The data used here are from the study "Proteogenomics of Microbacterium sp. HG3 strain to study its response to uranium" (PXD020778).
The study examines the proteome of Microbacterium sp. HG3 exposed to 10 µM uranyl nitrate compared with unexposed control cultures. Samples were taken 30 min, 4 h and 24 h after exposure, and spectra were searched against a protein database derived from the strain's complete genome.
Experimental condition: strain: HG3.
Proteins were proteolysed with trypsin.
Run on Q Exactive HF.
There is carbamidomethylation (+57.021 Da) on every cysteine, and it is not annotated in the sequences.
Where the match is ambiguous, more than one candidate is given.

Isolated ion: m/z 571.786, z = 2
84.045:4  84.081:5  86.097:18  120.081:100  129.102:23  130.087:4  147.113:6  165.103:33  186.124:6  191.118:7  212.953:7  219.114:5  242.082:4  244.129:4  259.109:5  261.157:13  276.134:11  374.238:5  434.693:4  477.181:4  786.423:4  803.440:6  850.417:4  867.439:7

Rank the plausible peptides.
FQQM(ox)AFLNK
Confidence in the match: 99%
Close rivals: nothing close

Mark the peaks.
147.113 = y1 | 261.157 = y2 | 374.238 = y3 | 867.439 = y7 | 276.134 = b2 | 129.102 = y1-H2O | 130.087 = y1-NH3 | 244.129 = y2-NH3 | 803.440 = y7-CH4SO | 850.417 = y7-NH3 | 259.109 = b2-NH3 | 191.118 = internal-AF-CO | 219.114 = internal-AF | 84.045 = imm. Q-NH3 | 84.081 = imm. K-NH3 | 86.097 = imm. L/I | 120.081 = imm. F

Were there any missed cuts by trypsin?
There are none.

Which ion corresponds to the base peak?
m/z: 120.081 | Ion: imm. F | Description: the immonium ion of phenylalanine